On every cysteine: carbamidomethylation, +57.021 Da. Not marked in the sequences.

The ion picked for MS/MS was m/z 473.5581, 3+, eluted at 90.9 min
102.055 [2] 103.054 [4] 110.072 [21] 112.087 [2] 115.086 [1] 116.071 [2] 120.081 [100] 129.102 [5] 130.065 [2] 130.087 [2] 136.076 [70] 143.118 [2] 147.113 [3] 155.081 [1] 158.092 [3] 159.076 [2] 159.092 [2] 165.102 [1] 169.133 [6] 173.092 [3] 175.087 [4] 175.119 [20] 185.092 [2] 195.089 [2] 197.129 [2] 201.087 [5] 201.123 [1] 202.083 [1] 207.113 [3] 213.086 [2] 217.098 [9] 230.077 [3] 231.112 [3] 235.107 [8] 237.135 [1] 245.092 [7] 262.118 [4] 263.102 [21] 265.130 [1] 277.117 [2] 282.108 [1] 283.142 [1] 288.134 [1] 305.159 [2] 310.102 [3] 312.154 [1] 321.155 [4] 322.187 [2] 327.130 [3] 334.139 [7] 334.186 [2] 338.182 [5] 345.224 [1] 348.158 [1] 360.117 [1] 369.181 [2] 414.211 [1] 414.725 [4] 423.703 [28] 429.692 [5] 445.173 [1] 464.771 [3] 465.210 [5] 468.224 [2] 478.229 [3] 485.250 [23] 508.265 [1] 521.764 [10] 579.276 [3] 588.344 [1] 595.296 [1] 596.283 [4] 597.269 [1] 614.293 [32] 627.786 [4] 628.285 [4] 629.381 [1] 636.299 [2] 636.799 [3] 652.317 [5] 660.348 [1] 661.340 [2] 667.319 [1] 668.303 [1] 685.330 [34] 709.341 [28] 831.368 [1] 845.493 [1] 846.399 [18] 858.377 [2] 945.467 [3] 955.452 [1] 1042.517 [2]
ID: FNDPVHGGSWFR (99%)
Modifications: none | Backbone bonds with an ion: 11 of 11 | Organism: Mus musculus | Termini: one end was not made by the enzyme
Assigned peaks:
imm(F)	120.081
y6	709.341
y7^2	423.703
imm(H)	110.072
y1	175.119
y7	846.399
y9^2	521.764
b2-NH3	245.092
int. PV-CO	169.133
y5	652.317
y11-NH3^2 M+1	628.285
b2	262.118
y11-NH3^2	627.786
y8	945.467
int. NDP	327.130
y1-NH3	158.092
y10^2	579.276
y11^2 M+1	636.799
int. ND	230.077
y9	1042.517
int. PVH	334.186
imm(W)	159.092
int. DP	213.086
y2-NH3	305.159
int. PV	197.129
y11^2	636.299
y2	322.187
int. DP-CO	185.092
int. HG	195.089
imm(R-NH3)	112.087
int. VH	237.135
int. GGS	202.083
y3	508.265
b3-NH3	360.117
y4	595.296
int. DPV	312.154

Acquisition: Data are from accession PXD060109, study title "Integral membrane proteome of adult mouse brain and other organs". Organism: Mus musculus. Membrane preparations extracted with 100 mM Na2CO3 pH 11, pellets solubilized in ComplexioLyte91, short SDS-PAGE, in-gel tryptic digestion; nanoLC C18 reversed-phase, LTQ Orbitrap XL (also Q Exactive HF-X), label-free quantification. Conditions of this sample: genotype: wild type; material: skeletal muscle; extract: integral membrane fraction (carbonate-extracted); time: adult. Proteins were subjected to digestion with trypsin.